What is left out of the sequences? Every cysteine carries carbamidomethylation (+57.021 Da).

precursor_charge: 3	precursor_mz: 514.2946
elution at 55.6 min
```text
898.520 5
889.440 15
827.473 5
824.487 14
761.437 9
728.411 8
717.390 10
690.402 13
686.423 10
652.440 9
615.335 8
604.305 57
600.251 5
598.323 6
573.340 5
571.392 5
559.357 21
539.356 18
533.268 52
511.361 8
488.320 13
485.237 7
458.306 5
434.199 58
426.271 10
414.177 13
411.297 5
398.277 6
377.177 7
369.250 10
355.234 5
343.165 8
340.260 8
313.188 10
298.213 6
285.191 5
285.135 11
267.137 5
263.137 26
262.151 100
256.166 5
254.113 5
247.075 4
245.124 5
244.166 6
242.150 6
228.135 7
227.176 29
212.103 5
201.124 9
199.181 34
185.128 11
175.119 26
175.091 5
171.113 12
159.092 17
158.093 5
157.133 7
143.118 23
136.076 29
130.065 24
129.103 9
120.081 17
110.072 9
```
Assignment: ILLAAGIGDIAVGDSR
How sure: 99%
Chemical formula: C67H117N19O22; Error: -0.1 ppm; Explained intensity: 61%; Source protein: Malate dehydrogenase (NAD-dependent malic enzyme, NAD-ME) (FRAAL5985, Q0RD63); Location: 224-239; Precursor neutral mass: 1539.862 Da
Assignments:
- y2, 262.151
- y4, 434.199
- y6, 604.305
- y5, 533.268
- a2, 199.181
- b2, 227.176
- y1, 175.119
- int. GI-CO, 143.118
- b6, 539.356
- y9, 889.440
- b9, 824.487
- int. GI, 171.113
- int. LA, 185.128
- int. LAAG, 313.188
- int. LLAA, 369.250
- y7, 717.390
- b7, 652.440
- b3, 340.260
- a6, 511.361
- int. LA-CO, 157.133
- y3, 377.177
- int. LLA, 298.213
- int. AGI, 242.150
- int. LAA, 256.166
- y1-NH3, 158.093
- y2-NH3, 245.124
- y5++, 267.137
- b4, 411.297
Probably mixed in: GGLILDIGLR, charge 2, m/z 513.82; its peaks: b3 228.135, y4 458.306, y5 573.340, y6 686.423

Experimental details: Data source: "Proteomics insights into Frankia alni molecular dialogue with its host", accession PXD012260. The sample under study is from Frankia alni ACN14a. Sample details: strain: ACN14a. Digestion was done with trypsin. The instrument in this experiment was Q Exactive.